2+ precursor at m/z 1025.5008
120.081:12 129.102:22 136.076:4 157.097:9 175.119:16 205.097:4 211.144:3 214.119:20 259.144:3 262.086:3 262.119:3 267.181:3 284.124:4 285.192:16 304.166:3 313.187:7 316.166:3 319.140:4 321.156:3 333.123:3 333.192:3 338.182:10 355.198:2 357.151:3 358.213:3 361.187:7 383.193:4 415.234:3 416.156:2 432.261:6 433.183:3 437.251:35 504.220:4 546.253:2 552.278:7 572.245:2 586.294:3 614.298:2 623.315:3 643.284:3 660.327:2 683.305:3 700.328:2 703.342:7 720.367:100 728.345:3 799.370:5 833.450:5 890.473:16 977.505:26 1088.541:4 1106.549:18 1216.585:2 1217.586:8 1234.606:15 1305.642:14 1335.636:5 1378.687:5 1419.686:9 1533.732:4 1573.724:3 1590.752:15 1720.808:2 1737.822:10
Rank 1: GVGVFGNNAQESGIPADVYR
Confidence: 99%
Modified residues: none
Chemical formula: C89H136N26O30
Precursor mass error: -2.2 ppm
Backbone bonds with an ion: 18 of 19
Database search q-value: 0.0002
Protein match: methionine--tRNA ligase (PTSG_06498, F2UFZ4)
Location: 353-372
Taxon: Salpingoeca rosetta
Measured neutral mass: 2048.987 Da
Fragment annotation:
m/z 120.081: immonium F
m/z 129.102: a2
m/z 136.076: immonium Y
m/z 157.097: b2
m/z 175.119: y1
m/z 205.097: int. FG
m/z 211.144: int. IP
m/z 214.119: b3
m/z 284.124: int. PAD
m/z 285.192: a4
m/z 304.166: int. GVF
m/z 313.187: b4
m/z 319.140: int. FGN
m/z 321.156: y2-NH3
m/z 338.182: y2
m/z 355.198: int. SGIP
m/z 357.151: int. GNNA
m/z 361.187: int. GVFG
m/z 383.193: int. PADV
m/z 433.183: int. FGNN
m/z 437.251: y3
m/z 546.253: int. PADVY
m/z 552.278: y4
m/z 614.298: b7-NH3
m/z 623.315: y5
m/z 703.342: y6-NH3
m/z 720.367: y6
m/z 799.370: b9-NH3
m/z 833.450: y7
m/z 890.473: y8
m/z 977.505: y9
m/z 1088.541: y10-H2O
m/z 1106.549: y10
m/z 1216.585: y11-H2O
m/z 1217.586: y11-NH3
m/z 1234.606: y11
m/z 1305.642: y12
m/z 1419.686: y13
m/z 1533.732: y14
m/z 1573.724: y15-NH3
m/z 1590.752: y15
m/z 1737.822: y16

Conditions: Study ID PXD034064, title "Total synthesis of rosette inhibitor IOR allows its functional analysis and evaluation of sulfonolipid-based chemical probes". Digested with trypsin.